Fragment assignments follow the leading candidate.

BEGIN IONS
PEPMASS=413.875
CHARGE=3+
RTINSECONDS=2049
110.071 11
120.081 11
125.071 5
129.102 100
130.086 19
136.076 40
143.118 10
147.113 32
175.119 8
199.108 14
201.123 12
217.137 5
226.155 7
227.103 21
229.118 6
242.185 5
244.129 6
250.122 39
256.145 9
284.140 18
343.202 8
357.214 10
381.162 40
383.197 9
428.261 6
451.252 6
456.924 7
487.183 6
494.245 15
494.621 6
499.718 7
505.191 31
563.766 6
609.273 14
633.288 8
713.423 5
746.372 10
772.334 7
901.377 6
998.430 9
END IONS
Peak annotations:
129.102 → y1-H2O
381.162 → y3
136.076 → Imm-Y
250.122 → y2
147.113 → y1
505.191 → int(PEYD)
227.103 → int(PE)
130.086 → y1-NH3
494.245 → y4
609.273 → y5
199.108 → int(PE-CO)
201.123 → int(DI-CO)
746.372 → b6
998.430 → y8
226.155 → int(KP)
499.718 → y8 2+
772.334 → y6
901.377 → y7
563.766 → y9 2+
229.118 → int(DI)
451.252 → b4-NH3
242.185 → b2
Candidates:
* LKPEYDIMCK	99%
PTMs: none
Elemental formula: C55H90N12O16S2
Calculated mass: 1238.6039 Da
Matched intensity: 75%
Backbone bonds with an ion: 9 of 9

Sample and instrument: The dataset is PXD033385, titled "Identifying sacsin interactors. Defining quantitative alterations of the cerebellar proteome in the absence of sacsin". The study's record names Homo sapiens and Mus musculus. Conditions of this sample: strain: C57BL/6; material: cerebellum; genotype: wild type; extract: whole tissue lysate (8 M urea); method: Orbitrap Exploris 480. Digestion of the proteins employed trypsin. Which fragmentation method? HCD.